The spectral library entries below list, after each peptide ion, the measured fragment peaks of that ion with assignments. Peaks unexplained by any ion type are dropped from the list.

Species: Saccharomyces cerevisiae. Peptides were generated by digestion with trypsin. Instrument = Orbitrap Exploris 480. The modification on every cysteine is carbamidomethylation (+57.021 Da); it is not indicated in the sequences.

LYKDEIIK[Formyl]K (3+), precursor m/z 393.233
129.102 = 999 <y1-H2O+>
147.113 = 518 <y1+>
303.203 = 422 <y2+>
773.440 = 410 <y6+>
136.076 = 383 <immonium Y>
130.086 = 314 <y1-NH3+>
451.271 = 283 <y7++>
416.289 = 262 <y3+>
277.155 = 170 <b2+>
532.802 = 159 <y8++>
249.160 = 142 <a2+>
270.182 = 125 <int IK[Formyl]>
358.162 = 122 <int DEI>
649.316 = 106 <b5+>
292.165 = 93 <int YK>
658.414 = 88 <y5+>
529.372 = 85 <y4+>
442.760 = 75 <y7-NH3++>
621.322 = 74 <a5+>
ID confidence: probable

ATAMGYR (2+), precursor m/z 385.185
597.282 = 999 <y5+>
526.243 = 477 <y4+>
145.097 = 428 <a2+>
175.118 = 377 <y1+>
395.204 = 377 <y3+>
338.183 = 316 <y2+>
155.082 = 237 <b2-H2O+>
173.092 = 215 <b2+>
226.120 = 177 <b3-H2O+>
698.328 = 112 <y6+>
136.076 = 108 <immonium Y>
378.176 = 87 <y3-NH3+>
158.093 = 78 <y1-NH3+>
ID confidence: confident

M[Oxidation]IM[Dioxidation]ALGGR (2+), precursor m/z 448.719
636.312 = 999 <y6+>
175.119 = 551 <y1+>
233.132 = 516 <a2+>
473.283 = 337 <y5+>
749.397 = 273 <y7+>
289.165 = 258 <y3+>
416.722 = 252 <parent-CH4SO++>
402.245 = 227 <y4+>
261.126 = 128 <b2+>
ID confidence: probable